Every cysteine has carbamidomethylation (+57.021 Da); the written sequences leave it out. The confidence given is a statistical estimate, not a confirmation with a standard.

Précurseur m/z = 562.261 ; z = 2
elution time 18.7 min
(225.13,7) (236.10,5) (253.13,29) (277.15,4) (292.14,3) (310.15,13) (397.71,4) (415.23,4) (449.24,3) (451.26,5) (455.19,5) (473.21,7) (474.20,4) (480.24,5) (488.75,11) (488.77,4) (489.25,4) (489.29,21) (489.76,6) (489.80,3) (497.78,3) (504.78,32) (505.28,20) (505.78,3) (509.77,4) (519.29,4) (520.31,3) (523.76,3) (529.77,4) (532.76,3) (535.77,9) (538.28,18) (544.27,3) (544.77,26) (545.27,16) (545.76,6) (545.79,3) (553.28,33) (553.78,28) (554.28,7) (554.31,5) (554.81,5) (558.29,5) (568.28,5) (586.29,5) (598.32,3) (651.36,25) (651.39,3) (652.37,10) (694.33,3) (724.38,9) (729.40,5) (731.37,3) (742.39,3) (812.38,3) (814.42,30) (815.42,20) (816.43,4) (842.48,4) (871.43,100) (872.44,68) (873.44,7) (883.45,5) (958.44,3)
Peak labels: 225.13 a2 | 253.13 b2 | 277.15 y2-18 | 292.14 b3-18 | 310.15 b3 | 451.26 y3 | 455.19 b4-18 | 473.21 b4 | 504.78 y8(2+) | 538.28 y4 | 553.28 prec-18(2+) | 558.29 a5 | 568.28 b5-18 | 586.29 b5 | 651.36 y5 | 812.38 b7-17 | 814.42 y6 | 815.42 y6 isotope | 871.43 y7 | 872.44 y7 isotope | 958.44 b8
Peptide matches:
* DHGYISREF [0.99]
Modifications: none | Molecular formula: C50H70N14O16 | Explained intensity: 59% | Stretches of unproven order: R7-E8

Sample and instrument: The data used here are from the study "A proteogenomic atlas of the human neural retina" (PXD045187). Derived from Homo sapiens. The sample: material: neural retina; clinical group: healthy (no visual impairment). Protein digestion was performed with chymotrypsin. Spectrometer: timsTOF Pro 2. Fragment masses are of low resolution, good to about 0.5 m/z.